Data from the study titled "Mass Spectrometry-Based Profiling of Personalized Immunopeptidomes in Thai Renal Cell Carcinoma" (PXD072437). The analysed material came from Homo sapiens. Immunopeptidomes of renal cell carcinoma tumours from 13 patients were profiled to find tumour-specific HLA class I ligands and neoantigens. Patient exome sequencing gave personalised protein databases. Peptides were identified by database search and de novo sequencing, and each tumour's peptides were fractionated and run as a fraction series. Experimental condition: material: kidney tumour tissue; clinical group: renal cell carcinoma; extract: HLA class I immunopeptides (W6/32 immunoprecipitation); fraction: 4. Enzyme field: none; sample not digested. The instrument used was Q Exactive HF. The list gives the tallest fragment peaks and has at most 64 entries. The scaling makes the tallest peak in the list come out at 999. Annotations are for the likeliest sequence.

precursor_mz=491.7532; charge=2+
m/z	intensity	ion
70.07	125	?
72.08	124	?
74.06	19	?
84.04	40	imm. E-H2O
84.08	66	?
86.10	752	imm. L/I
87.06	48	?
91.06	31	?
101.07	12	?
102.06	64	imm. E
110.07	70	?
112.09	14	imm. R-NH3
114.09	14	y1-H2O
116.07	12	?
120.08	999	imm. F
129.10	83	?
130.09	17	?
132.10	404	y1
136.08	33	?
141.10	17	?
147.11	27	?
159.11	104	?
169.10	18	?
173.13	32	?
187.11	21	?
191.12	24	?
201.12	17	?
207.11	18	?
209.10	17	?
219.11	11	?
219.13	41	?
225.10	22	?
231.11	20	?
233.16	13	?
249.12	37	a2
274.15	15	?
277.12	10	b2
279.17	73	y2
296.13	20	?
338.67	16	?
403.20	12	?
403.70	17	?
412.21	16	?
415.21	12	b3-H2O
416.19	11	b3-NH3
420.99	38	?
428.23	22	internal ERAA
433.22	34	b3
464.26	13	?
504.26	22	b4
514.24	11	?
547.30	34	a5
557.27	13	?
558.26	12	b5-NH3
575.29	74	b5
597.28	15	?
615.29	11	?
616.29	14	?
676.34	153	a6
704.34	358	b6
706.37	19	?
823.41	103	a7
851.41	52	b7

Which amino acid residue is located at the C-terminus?
Leucine or isoleucine (L/I).

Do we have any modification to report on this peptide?
None to report.

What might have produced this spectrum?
{"FERAAEFL": 0.98}

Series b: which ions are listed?
b2, b3, b4, b5, b6 and b7.